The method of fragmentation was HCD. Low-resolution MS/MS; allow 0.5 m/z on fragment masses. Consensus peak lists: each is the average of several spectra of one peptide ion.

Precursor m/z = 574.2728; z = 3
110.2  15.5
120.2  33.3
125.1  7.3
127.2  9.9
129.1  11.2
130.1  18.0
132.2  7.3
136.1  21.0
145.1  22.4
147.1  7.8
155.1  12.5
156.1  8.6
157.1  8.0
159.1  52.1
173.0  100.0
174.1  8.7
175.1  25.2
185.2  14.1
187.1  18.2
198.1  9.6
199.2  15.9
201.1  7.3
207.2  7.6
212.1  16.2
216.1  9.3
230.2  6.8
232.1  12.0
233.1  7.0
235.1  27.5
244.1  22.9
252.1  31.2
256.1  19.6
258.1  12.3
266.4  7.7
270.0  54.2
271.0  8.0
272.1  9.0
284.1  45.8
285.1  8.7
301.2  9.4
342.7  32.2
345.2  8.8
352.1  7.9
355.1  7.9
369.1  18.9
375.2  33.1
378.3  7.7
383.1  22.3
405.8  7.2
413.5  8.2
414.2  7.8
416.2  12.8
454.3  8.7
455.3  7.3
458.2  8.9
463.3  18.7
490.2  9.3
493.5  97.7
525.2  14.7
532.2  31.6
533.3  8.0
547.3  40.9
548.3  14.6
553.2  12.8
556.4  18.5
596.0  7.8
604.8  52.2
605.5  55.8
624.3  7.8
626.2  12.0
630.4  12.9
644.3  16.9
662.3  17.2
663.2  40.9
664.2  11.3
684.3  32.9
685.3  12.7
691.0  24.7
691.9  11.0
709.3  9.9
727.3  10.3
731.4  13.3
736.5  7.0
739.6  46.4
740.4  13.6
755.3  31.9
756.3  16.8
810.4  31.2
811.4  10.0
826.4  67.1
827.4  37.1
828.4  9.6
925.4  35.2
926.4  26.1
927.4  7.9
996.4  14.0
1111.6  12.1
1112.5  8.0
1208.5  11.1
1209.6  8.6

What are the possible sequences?
DGAPGDPWVAAHGDLSR
Est. probability: 99%

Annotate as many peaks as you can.
b2: 173.0
y14^3: 493.5
y8: 826.4
y11^2: 604.8
immonium W: 159.1
y14^2: 739.6
y5: 547.3
y8 13C: 827.4
y9: 925.4
y3: 375.2
y6: 684.3
y6^2: 342.7
y7: 755.3
y9 13C: 926.4
y1: 175.1
y13^2: 691.0
b3: 244.1
a2: 145.1
y9^2: 463.3
y10^2: 556.4
y12^2: 662.3
y7 13C: 756.3
y5 13C: 548.3
y6 13C: 685.3
y10: 1111.6
y11: 1208.5
y4: 490.2
a3: 216.1
y11 13C: 1209.6
y10 13C: 1112.5
y7^2: 378.3

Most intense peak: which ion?
The signal at m/z 173.0 corresponds to b2, namely the first 2 residues (DG), charge 1+.

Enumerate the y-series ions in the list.
y1, y3, y4, y5, y6, y7, y8, y9, y10, y11, y12, y13 and y14.

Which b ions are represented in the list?
b2 and b3.